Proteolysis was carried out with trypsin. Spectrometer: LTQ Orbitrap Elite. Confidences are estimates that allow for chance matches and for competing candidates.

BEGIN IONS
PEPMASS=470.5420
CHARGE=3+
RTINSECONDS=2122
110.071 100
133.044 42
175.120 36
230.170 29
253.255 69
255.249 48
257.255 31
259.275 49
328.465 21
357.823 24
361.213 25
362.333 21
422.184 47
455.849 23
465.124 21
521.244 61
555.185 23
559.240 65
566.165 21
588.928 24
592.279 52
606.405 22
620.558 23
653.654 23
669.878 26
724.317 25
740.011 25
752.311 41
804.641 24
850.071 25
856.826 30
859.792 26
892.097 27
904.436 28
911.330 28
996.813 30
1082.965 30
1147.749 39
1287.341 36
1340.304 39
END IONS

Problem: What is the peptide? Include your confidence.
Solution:
- [TMT6plex]-MC[Carbamidomethyl]AC[Carbamidomethyl]VHC[Carbamidomethyl]SR 99%

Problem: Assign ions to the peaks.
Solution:
* 175.120 = y1
* 422.184 = y3
* 559.240 = y4
* 361.213 = b1
* 521.244 = b2
* 592.279 = b3
* 752.311 = b4
* 724.317 = a4
* 110.071 = imm(H)
* 133.044 = imm(C(cam))
* 230.170 = tag ion

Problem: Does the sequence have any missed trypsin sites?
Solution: No missed sites.

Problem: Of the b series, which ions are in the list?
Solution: b1, b2, b3 and b4.

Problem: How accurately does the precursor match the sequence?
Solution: The calculated m/z comes out at 470.5418, for an error of +0.5 ppm.